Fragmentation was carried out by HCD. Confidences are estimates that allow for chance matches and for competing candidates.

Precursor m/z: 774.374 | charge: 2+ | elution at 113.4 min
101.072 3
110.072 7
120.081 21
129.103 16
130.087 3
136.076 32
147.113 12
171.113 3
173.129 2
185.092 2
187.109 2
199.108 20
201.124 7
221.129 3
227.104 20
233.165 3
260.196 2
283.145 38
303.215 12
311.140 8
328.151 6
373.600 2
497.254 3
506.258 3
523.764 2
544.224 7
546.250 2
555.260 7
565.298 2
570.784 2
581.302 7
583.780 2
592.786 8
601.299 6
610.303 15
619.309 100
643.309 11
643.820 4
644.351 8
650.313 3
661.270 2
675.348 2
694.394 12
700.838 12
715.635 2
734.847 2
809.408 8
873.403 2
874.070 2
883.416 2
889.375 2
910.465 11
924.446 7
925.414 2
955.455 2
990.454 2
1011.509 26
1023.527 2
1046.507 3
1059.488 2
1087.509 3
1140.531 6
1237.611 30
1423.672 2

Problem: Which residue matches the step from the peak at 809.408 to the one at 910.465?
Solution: Observed difference: 101.057. Matching residue: threonine (T). Residue mass: 101.048.

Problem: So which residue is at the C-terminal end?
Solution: K = lysine.

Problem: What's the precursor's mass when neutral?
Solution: Mass (neutral) 1546.733 Da, computed as (m/z − 1.00728) × 2.

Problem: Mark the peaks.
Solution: 619.309 = y10^2; 283.145 = a2; 136.076 = imm Y; 1237.611 = y10; 1011.509 = y8; 120.081 = imm F; 199.108 = int PE-28; 227.104 = int PE; 129.103 = y1-18; 610.303 = y10-18^2; 700.838 = y11^2; 694.394 = y5; 303.215 = y2; 147.113 = y1; 910.465 = y7; 809.408 = y6; 311.140 = b2; 544.224 = int PETTD; 581.302 = y4; 328.151 = int PET; 130.087 = y1-17; 497.254 = y8-18^2; 506.258 = y8^2; 570.784 = y9^2

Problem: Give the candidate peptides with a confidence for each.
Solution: FYPETTDIYDRK [secure]

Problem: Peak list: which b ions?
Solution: b2.